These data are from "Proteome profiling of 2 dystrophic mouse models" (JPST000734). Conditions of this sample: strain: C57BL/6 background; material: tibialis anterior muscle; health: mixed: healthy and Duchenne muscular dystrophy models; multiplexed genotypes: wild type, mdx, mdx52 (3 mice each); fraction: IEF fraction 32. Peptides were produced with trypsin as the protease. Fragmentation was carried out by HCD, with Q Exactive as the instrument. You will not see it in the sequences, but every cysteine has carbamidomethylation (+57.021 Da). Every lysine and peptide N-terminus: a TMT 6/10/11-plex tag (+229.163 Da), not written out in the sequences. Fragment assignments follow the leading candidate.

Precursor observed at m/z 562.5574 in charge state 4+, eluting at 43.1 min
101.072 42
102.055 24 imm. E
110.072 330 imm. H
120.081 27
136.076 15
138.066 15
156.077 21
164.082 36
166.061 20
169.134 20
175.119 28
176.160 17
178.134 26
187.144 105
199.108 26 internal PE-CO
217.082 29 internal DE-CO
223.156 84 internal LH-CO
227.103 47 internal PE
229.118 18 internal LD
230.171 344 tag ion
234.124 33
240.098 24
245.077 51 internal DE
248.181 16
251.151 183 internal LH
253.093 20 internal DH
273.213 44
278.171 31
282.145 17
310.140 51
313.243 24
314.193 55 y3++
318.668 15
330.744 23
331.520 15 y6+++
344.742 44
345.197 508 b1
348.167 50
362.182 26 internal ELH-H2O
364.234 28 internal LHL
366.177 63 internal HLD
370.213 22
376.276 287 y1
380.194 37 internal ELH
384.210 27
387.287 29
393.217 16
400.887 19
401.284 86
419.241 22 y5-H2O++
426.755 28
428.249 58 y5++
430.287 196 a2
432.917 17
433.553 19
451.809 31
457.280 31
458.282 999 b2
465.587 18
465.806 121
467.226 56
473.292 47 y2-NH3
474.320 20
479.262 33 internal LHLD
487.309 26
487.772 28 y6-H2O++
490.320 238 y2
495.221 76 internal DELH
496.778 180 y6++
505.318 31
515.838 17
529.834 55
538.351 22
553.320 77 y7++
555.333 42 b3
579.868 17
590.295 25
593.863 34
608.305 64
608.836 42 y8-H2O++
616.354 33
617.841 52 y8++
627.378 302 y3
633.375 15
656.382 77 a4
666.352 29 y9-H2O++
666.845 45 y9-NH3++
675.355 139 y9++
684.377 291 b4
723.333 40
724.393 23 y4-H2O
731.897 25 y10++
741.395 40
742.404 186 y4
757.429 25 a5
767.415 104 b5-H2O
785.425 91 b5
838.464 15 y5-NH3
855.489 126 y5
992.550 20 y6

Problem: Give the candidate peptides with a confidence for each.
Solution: DLPETLDELHLDHNK 0.99

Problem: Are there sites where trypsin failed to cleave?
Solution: No missed sites.

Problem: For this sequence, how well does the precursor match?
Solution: Since the calculated m/z is 562.5560, the error works out to +2.5 ppm.